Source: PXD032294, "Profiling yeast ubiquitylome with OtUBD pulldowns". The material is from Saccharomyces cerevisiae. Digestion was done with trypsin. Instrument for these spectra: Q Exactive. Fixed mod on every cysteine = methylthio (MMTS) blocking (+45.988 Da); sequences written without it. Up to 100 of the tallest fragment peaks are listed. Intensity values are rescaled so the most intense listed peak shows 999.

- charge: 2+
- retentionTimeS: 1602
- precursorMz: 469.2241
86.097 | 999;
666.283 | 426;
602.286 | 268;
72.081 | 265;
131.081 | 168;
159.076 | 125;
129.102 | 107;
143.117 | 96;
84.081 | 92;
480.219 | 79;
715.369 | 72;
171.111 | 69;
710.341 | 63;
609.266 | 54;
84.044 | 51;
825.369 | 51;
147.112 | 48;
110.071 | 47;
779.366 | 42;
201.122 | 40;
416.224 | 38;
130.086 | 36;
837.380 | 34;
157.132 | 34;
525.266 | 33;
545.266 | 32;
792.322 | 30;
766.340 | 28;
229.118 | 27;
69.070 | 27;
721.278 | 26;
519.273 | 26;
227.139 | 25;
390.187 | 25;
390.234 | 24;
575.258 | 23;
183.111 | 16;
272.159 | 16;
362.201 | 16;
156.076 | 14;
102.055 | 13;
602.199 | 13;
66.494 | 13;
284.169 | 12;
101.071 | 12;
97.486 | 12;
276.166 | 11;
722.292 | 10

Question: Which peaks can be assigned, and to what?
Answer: 276.166 [y2], 480.219 [y4], 609.266 [y5], 666.283 [y6], 779.366 [y7], 390.187 [y7(2+)], 159.076 [b2], 272.159 [b3], 416.224 [y4-64], 545.266 [y5-64], 602.286 [y6-64], 715.369 [y7-64], 131.081 [a2], 143.117 [internal IG-28], 171.111 [internal IG], 84.044 [E-18 immonium], 86.097 [L/I immonium], 102.055 [E immonium]

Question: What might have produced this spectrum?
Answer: SAIGEGM(+15.99)TR, almost certain, 99%

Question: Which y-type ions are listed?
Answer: y2, y4, y5, y6 and y7.